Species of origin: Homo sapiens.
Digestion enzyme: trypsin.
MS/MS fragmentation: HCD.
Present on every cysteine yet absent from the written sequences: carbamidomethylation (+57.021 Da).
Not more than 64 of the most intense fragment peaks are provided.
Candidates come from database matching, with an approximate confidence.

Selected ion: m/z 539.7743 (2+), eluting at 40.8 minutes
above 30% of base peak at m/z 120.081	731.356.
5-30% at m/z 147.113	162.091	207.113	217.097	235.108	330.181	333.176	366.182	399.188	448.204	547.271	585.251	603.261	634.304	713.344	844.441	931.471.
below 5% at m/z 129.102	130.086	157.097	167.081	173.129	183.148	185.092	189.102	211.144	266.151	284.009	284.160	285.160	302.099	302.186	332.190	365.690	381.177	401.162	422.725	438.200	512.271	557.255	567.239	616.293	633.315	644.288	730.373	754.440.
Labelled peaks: 147.113 (y1+); 333.176 (y3+); 448.204 (y4+); 547.271 (y5+); 634.304 (y6+); 731.356 (y7+); 366.182 (y7++); 844.441 (y8+); 422.725 (y8++); 931.471 (y9+); 235.108 (b2+); 129.102 (y1-H2O+); 130.086 (y1-NH3+); 616.293 (y6-H2O+); 713.344 (y7-H2O+); 217.097 (b2-H2O+); 330.181 (b3-H2O+); 207.113 (a2+); 157.097 (internal PS-CO); 167.081 (internal PS-H2O); 183.148 (internal LP-CO); 185.092 (internal PS); 211.144 (internal LP); 266.151 (internal PSV-H2O); 284.160 (internal PSV); 302.099 (internal DGQ[Deamidated]); 399.188 (internal PSVD); 585.251 (internal PSVDGQ[Deamidated]); 120.081 (imm. F)
Rank 1: FSLPSVDGQ[Deamidated]K (secure, 99%)
Calculated monoisotopic mass: 1077.5342 Da
Bonds covered: 8 of 9
Taxon: Homo sapiens
Order not shown by the fragments: G8-Q9